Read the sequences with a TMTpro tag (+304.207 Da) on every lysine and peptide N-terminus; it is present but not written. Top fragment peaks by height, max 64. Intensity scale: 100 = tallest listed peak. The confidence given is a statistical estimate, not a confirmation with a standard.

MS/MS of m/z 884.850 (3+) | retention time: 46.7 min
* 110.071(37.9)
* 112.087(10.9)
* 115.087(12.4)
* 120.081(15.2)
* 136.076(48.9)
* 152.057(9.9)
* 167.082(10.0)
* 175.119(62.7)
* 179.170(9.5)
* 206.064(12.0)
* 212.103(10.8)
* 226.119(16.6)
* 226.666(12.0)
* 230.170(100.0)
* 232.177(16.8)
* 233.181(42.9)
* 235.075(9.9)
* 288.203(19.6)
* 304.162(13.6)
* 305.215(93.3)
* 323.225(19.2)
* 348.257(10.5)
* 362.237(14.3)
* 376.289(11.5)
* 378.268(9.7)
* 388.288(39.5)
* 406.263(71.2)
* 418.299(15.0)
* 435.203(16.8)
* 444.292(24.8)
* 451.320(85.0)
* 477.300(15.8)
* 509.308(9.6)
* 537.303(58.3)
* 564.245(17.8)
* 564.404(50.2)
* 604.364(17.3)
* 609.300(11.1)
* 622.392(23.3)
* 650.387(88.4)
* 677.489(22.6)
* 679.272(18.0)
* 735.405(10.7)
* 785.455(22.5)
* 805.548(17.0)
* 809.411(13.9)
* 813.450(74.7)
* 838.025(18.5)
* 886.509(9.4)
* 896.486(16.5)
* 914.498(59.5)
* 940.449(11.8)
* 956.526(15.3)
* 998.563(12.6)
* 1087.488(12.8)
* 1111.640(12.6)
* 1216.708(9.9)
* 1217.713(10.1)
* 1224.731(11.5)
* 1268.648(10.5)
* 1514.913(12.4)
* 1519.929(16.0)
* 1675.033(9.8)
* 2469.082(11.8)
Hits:
1) TMLYTPQEM[Oxidation]KQIIK (confident)
Calculated mass: 2651.5212 Da | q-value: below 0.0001 | Protein's organism: Homo sapiens
Ion assignments:
* 110.071(37.9) (?)
* 112.087(10.9) (?)
* 115.087(12.4) (?)
* 120.081(15.2) (?)
* 136.076(48.9) (immonium Y)
* 152.057(9.9) (?)
* 167.082(10.0) (?)
* 175.119(62.7) (?)
* 179.170(9.5) (?)
* 206.064(12.0) (?)
* 212.103(10.8) (?)
* 226.119(16.6) (?)
* 226.666(12.0) (?)
* 230.170(100.0) (?)
* 232.177(16.8) (?)
* 233.181(42.9) (?)
* 235.075(9.9) (?)
* 288.203(19.6) (?)
* 304.162(13.6) (?)
* 305.215(93.3) (cleaved tag)
* 323.225(19.2) (?)
* 348.257(10.5) (?)
* 362.237(14.3) (?)
* 376.289(11.5) (?)
* 378.268(9.7) (a1)
* 388.288(39.5) (?)
* 406.263(71.2) (b1)
* 418.299(15.0) (?)
* 435.203(16.8) (?)
* 444.292(24.8) (?)
* 451.320(85.0) (y1)
* 477.300(15.8) (?)
* 509.308(9.6) (a2)
* 537.303(58.3) (b2)
* 564.245(17.8) (?)
* 564.404(50.2) (y2)
* 604.364(17.3) (?)
* 609.300(11.1) (?)
* 622.392(23.3) (a3)
* 650.387(88.4) (b3)
* 677.489(22.6) (y3)
* 679.272(18.0) (?)
* 735.405(10.7) (?)
* 785.455(22.5) (a4)
* 805.548(17.0) (y4)
* 809.411(13.9) (?)
* 813.450(74.7) (b4)
* 838.025(18.5) (?)
* 886.509(9.4) (a5)
* 896.486(16.5) (b5-18)
* 914.498(59.5) (b5)
* 940.449(11.8) (?)
* 956.526(15.3) (?)
* 998.563(12.6) (?)
* 1087.488(12.8) (?)
* 1111.640(12.6) (?)
* 1216.708(9.9) (?)
* 1217.713(10.1) (?)
* 1224.731(11.5) (?)
* 1268.648(10.5) (b8)
* 1514.913(12.4) (?)
* 1519.929(16.0) (?)
* 1675.033(9.8) (y9-64)
* 2469.082(11.8) (?)

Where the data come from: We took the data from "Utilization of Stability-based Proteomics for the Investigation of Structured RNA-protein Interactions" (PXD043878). The sample was obtained from Homo sapiens. The protease used was trypsin. Instrument: Orbitrap Exploris 480; fragmentation: HCD.